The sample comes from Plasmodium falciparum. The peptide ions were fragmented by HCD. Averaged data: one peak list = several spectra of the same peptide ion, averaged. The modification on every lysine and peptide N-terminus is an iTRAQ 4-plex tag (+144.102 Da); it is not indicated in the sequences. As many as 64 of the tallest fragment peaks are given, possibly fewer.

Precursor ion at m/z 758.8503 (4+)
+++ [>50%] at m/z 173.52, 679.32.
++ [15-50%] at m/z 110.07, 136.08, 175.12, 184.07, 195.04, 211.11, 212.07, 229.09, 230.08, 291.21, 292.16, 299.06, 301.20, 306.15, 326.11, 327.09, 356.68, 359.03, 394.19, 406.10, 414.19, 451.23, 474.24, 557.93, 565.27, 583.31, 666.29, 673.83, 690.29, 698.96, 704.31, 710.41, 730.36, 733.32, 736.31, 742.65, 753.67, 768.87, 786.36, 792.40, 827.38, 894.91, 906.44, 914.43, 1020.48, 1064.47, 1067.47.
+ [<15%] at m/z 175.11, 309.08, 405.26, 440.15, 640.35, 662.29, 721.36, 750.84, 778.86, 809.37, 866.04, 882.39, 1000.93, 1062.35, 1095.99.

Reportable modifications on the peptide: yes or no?
No modifications to list.

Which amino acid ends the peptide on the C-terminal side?
The residue is arginine (R).

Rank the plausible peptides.
NTNHTNNKNNDNNNDNNINNFER (confidence 0.99)

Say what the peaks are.
110.07  imm(H)
175.12  y1
306.15  b4++
356.68  b5++
451.23  y3
474.24  b3
565.27  y4
662.29  y5-NH3
679.32  y5
792.40  y6
809.37  b6-NH3
906.44  y7
1020.48  y8

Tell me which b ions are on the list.
b3, b4 and b5.

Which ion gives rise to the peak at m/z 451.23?
m/z 451.23 is due to y3, that is, the last 3 residues (FER), charge 1+.

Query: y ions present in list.
y1, y3, y4, y5, y6, y7 and y8.